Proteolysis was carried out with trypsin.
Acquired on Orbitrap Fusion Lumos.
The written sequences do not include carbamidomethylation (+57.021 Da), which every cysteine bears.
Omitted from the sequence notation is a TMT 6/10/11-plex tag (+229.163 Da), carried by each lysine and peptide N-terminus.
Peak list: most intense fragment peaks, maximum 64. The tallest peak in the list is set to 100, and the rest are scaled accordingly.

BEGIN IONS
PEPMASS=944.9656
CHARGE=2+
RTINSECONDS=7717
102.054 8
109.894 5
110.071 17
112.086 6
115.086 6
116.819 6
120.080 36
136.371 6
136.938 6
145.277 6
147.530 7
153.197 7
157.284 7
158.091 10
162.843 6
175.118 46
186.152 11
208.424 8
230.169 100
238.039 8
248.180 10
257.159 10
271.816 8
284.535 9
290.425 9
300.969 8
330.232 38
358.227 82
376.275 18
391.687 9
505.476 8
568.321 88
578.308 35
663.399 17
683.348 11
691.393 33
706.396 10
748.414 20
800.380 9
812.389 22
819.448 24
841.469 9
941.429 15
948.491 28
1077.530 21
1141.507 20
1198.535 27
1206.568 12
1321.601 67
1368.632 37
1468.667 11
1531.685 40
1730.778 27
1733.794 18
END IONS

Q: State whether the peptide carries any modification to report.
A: No modifications to list.

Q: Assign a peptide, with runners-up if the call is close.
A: QYGLGAEEEDFFVR 0.99

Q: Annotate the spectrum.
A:
mz,ion
102.054,imm E
112.086,imm R-NH3
120.080,imm F
158.091,y1-NH3
175.118,y1
230.169,intact tag
257.159,y2-NH3
330.232,a1
358.227,b1
568.321,y4
578.308,b3
663.399,a4
683.348,y5
691.393,b4
748.414,b5
812.389,y6
819.448,b6
941.429,y7
948.491,b7
1077.530,b8
1141.507,y9
1198.535,y10
1206.568,b9
1321.601,b10
1368.632,y12
1468.667,b11
1531.685,y13

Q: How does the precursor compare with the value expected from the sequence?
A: Calc. m/z 944.9676, error -2.1 ppm.